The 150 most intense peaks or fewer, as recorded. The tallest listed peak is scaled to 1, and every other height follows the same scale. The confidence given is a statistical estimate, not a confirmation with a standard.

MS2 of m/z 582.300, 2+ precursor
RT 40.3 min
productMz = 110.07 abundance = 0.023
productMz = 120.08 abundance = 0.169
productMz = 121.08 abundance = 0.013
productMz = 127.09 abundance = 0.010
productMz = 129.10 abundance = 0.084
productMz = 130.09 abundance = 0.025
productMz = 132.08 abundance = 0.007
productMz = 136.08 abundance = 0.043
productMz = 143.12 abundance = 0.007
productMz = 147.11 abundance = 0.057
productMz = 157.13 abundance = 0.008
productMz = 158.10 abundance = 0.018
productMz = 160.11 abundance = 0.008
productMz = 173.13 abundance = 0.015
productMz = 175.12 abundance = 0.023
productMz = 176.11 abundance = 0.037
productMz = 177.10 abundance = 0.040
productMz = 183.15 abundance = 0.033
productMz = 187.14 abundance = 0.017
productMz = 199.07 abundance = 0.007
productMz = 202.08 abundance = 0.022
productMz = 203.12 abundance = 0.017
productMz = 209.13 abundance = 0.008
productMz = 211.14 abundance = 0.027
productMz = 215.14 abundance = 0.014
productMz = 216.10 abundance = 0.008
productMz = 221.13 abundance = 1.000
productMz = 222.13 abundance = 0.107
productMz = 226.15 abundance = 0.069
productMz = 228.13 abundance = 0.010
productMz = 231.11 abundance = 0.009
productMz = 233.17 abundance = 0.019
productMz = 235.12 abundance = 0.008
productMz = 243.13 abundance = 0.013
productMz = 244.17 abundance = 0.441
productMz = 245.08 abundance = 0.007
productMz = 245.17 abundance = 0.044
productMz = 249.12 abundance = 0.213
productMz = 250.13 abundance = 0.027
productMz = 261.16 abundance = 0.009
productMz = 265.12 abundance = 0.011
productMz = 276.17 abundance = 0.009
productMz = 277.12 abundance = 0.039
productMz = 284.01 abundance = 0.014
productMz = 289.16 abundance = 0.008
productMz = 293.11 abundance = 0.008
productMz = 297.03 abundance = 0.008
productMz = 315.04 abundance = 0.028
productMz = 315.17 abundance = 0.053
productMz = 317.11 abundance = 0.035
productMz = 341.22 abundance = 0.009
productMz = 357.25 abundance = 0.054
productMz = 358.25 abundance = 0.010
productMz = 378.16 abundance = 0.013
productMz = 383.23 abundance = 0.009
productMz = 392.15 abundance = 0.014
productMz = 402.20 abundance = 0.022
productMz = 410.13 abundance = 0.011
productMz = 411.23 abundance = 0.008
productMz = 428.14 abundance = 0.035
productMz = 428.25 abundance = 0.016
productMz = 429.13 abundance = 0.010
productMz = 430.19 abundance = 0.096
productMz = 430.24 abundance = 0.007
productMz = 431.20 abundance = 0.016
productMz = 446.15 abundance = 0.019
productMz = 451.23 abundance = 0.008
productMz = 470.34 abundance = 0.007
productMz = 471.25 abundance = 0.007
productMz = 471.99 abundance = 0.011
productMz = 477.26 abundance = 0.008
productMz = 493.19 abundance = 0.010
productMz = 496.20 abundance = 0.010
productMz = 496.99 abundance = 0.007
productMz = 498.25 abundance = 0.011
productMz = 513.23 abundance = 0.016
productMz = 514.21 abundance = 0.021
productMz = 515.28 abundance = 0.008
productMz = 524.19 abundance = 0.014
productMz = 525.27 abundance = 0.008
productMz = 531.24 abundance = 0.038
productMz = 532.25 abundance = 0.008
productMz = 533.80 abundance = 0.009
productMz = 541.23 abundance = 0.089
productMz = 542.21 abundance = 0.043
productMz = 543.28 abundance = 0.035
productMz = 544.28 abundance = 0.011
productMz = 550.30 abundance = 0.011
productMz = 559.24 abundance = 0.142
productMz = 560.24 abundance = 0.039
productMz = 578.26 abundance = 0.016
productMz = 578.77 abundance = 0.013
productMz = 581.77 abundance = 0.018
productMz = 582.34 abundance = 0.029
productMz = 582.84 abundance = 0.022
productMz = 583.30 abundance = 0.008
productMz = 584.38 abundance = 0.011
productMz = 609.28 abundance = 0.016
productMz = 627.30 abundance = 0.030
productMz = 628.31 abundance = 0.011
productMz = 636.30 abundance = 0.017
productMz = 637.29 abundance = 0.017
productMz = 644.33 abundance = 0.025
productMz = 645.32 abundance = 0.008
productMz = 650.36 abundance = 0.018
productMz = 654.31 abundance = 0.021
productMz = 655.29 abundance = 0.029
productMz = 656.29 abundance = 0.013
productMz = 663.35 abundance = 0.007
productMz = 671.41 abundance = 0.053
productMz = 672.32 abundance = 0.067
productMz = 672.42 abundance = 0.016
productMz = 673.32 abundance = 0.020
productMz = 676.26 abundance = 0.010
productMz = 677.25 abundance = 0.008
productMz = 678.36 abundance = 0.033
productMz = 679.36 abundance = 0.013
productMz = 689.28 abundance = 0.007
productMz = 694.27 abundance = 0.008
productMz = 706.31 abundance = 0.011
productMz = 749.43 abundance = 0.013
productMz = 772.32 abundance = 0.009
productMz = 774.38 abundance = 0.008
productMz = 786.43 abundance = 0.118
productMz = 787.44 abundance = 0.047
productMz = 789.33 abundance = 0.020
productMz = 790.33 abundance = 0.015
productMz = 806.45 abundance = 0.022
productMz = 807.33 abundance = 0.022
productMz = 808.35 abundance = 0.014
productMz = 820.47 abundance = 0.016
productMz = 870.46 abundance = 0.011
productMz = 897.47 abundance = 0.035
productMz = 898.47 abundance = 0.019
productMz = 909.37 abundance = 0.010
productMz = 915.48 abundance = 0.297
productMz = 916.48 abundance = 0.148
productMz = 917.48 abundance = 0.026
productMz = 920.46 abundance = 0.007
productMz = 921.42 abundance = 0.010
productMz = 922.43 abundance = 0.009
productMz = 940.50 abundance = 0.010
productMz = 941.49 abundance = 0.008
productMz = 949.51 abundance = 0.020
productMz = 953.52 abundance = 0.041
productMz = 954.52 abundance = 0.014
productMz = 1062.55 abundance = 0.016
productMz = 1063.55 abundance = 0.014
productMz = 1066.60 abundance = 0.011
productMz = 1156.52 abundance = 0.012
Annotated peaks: 147.11 -> y1 +K, 244.17 -> y2 +P, 357.25 -> y3 +I, 470.34 -> y4 +L, 584.38 -> y5 +N, 671.41 -> y6 +S, 786.43 -> y7 +D, 915.48 -> y8 +E, 1062.55 -> y9 +F, 249.12 -> b2 +TF, 378.16 -> b3 +E, 493.19 -> b4 +D, 694.27 -> b6 +SN, 129.10 -> y1-H2O, 130.09 -> y1-NH3, 226.15 -> y2-H2O, 897.47 -> y8-H2O, 231.11 -> b2-H2O, 676.26 -> b6-H2O, 221.13 -> a2, 183.15 -> internal IP-CO, 202.08 -> internal SN, 211.14 -> internal IP, 228.13 -> internal NL, 245.08 -> internal ED, 277.12 -> internal FE, 315.17 -> internal SNL, 317.11 -> internal DSN, 341.22 -> internal NLI, 392.15 -> internal FED, 430.19 -> internal DSNL, 446.15 -> internal EDSN, 120.08 -> immonium F, 121.08 -> immonium F isotope, 222.13 -> a2 isotope, 245.17 -> y2 isotope, 250.13 -> b2 isotope, 358.25 -> y3 isotope, 431.20 -> internal DSNL isotope, 672.42 -> y6 isotope, 677.25 -> b6-H2O isotope, 787.44 -> y7 isotope, 898.47 -> y8-H2O isotope, 916.48 -> y8 isotope, 917.48 -> y8 2nd isotope, 1063.55 -> y9 isotope
Leading candidate: TFEDSNLIPK
Chance of being right: 99%
Elemental formula: C52H82N12O18
Calculated monoisotopic mass: 1162.5870 Da
Order taken from the database: none

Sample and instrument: Origin (species): Homo sapiens. Fragmentation type: HCD.